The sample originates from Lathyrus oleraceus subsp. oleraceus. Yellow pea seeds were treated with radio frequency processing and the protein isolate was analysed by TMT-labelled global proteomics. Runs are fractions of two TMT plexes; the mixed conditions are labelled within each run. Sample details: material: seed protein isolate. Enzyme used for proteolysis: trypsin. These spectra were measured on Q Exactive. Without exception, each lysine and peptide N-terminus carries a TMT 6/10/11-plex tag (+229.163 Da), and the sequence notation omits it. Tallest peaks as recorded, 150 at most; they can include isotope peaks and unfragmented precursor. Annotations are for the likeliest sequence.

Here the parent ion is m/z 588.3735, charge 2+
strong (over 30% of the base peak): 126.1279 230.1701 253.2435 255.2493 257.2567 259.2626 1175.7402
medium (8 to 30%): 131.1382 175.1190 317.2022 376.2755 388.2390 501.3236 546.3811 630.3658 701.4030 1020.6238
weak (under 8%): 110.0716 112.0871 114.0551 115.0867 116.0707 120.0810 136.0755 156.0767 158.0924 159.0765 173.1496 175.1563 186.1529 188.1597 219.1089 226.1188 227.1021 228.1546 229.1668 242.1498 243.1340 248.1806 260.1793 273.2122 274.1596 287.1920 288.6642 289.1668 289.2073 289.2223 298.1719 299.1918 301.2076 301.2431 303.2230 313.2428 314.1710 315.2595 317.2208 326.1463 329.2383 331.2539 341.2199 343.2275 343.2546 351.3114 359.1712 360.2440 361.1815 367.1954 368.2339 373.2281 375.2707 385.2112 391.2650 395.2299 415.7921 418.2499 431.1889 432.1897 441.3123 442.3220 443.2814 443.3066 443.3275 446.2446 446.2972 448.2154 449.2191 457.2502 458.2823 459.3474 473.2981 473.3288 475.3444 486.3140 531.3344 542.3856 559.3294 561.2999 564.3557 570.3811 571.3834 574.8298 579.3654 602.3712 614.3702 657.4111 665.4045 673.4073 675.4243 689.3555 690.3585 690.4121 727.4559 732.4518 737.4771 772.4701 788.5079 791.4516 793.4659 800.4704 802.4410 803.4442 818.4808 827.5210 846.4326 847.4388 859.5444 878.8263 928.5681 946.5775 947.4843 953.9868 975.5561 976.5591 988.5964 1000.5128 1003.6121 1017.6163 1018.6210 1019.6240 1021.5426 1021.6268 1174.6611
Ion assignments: y1 +K at 376.2755; y2 +V at 475.3444; y3 +A at 546.3811; y4 +E at 675.4243; y5 +L at 788.5079; y6 +A at 859.5444; b1 +S at 317.2022; b2 +A at 388.2390; b3 +L at 501.3236; b4 +E at 630.3658; b5 +A at 701.4030; b6 +V at 800.4704; y4-H2O at 657.4111; a1 at 289.2073; a2 at 360.2440; a3 at 473.3288; a4 at 602.3712; a5 at 673.4073; precursor-H2O++ at 579.3654; precursor at 1175.7402; int ALE at 314.1710; int ALEA at 385.2112; whole tag at 230.1701; tag reporter at 126.1279; tag reporter at 131.1382
Interpretation: SALEAVK - 98%
Modifications: only the fixed ones; Formula: C47[13C]8H96N10[15N]2O15; Calculated monoisotopic mass: 1174.7327 Da; Intensity explained: 40%; Cleavages seen: 6 of 6; From protein: 2,3-bisphosphoglycerate-independent phosphoglycerate mutase (KIW84_033850, A0A9D5B3P8); Measured neutral mass: 1174.732 Da; Order not fixed by the main ion series: none